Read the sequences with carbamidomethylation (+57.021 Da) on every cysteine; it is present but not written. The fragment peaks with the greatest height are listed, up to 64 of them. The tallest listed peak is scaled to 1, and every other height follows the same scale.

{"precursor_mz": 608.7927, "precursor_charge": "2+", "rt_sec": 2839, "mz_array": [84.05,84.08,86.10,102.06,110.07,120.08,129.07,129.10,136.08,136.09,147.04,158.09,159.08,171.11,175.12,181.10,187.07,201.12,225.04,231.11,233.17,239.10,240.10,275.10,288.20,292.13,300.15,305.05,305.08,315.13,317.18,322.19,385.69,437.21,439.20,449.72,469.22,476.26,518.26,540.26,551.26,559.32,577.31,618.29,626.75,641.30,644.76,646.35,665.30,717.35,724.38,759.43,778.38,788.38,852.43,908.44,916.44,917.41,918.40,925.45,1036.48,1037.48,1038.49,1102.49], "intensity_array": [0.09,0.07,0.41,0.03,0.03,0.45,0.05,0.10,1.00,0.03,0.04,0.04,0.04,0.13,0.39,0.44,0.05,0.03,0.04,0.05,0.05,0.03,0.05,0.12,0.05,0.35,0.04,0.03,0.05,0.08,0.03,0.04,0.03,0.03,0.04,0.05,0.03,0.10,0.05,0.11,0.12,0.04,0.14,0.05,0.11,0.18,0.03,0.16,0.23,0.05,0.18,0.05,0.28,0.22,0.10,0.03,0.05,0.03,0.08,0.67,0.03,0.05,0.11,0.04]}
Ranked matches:
1. YQFLNNFDR - 99%
Modified residues: none | Error: +2.9 ppm | Share of listed intensity explained: 55% | Backbone bonds with an ion: 6 of 8 | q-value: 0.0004 | Protein: 1,4-alpha-glucan-branching enzyme (SMACR_04163, A0A8S8ZS78) | Observed mass: 1215.571 Da | Order taken from the database: Y1-Q2, F7-D8
Assigned peaks: 84.05 imm. Q-NH3, 86.10 imm. L/I, 120.08 imm. F, 136.08 imm. Y, 158.09 y1-NH3, 175.12 y1, 275.10 b2-NH3, 292.13 b2, 437.21 y3, 439.20 b3, 518.26 y8-H2O^2, 551.26 y4, 665.30 y5, 778.38 y6, 908.44 y7-NH3, 925.45 y7, 1036.48 y8-NH3

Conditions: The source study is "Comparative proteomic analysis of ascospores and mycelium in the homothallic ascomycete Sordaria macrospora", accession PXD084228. The sample material stems from Sordaria macrospora. Recorded for this sample: genotype: wild type; medium: SWG medium. The protein sample was treated with trypsin for digestion. Spectra were acquired by HCD fragmentation; the instrument was Q Exactive HF.